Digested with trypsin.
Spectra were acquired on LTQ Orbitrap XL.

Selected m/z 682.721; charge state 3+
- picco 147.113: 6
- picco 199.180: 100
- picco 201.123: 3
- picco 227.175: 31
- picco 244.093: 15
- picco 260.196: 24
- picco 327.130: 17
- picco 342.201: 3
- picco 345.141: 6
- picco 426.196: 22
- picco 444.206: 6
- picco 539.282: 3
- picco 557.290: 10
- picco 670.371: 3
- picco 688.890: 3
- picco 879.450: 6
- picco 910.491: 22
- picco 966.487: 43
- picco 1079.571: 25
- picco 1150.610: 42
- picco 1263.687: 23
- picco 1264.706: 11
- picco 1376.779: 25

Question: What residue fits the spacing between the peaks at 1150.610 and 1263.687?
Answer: The gap equals 113.077 and corresponds to leucine or isoleucine (L/I), which has a residue mass of 113.084.

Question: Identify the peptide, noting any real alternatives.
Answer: LLDQTVLLALSNDFKDLK - very strong

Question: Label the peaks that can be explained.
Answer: y1 147.113; a2 199.180; internal TV 201.123; b2 227.175; internal DQ 244.093; y2 260.196; internal DQT-18 327.130; b3 342.201; internal DQT 345.141; internal DQTV 444.206; b6 670.371; y12^2 688.890; y7 879.450; y16^2 910.491; y8 966.487; y9 1079.571; y10 1150.610; y11 1263.687; b12-17 1264.706; y12 1376.779

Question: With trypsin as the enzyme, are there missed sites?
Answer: 1 in total, after K15.

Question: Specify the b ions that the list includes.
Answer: b2, b3 and b6.

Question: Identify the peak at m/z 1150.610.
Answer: Assignment for m/z 1150.610: y10, i.e. the last 10 residues (ALSNDFKDLK), charge 1+.